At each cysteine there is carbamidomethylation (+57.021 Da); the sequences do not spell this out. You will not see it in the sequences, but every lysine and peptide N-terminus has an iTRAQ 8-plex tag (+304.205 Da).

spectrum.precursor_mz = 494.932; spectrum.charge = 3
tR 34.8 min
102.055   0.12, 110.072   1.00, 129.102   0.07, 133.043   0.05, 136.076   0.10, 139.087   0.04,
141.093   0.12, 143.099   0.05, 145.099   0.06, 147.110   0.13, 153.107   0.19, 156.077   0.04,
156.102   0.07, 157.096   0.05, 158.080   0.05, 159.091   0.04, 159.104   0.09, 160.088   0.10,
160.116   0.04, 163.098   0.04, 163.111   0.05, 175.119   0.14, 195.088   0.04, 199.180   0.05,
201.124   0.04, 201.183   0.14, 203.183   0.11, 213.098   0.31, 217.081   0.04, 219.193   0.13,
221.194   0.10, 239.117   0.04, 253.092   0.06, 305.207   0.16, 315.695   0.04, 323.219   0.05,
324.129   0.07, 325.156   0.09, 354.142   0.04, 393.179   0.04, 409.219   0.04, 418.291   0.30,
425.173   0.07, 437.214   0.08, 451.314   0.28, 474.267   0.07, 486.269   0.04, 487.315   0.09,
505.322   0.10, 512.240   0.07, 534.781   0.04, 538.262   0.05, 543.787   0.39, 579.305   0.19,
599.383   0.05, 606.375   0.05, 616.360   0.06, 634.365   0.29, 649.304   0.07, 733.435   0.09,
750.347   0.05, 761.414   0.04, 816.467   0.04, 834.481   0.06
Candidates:
1) ISEVTHDAIHG (very strong, 99%)
Chemical formula: C57[13C]7H103N18[15N]O21
Share of listed intensity explained: 55%
Protein: Putative leucine-rich glioma-inactivated protein 1-like (C7M84_006289, A0A3R7MFS1)
Protein positions: 55-65
Species: Penaeus vannamei
Neutral mass: 1481.774 Da
Order not shown by the fragments: H10-G11
Peak labels: 102.055 = imm E | 110.072 = imm H | 213.098 = y_2 | 217.081 = internal-SE | 253.092 = internal-HD | 324.129 = internal-HDA | 325.156 = y_6 2+ | 418.291 = b_1 | 425.173 = internal-THDA | 437.214 = internal-HDAI | 486.269 = b_6 2+ | 487.315 = b_2-H2O | 505.322 = b_2 | 512.240 = y_5 | 534.781 = b_7-H2O 2+ | 543.787 = b_7 2+ | 579.305 = b_8 2+ | 606.375 = a_3 | 616.360 = b_3-H2O | 634.365 = b_3 | 649.304 = y_6 | 733.435 = b_4 | 750.347 = y_7 | 816.467 = b_5-H2O | 834.481 = b_5

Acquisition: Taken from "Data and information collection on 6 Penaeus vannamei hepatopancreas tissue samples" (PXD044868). Material from Penaeus vannamei was analysed. Recorded for this sample: material: hepatopancreas; treatment: white spot syndrome virus infection; time: 12 h post infection. Protein cleavage by trypsin. The instrument was Q Exactive HF.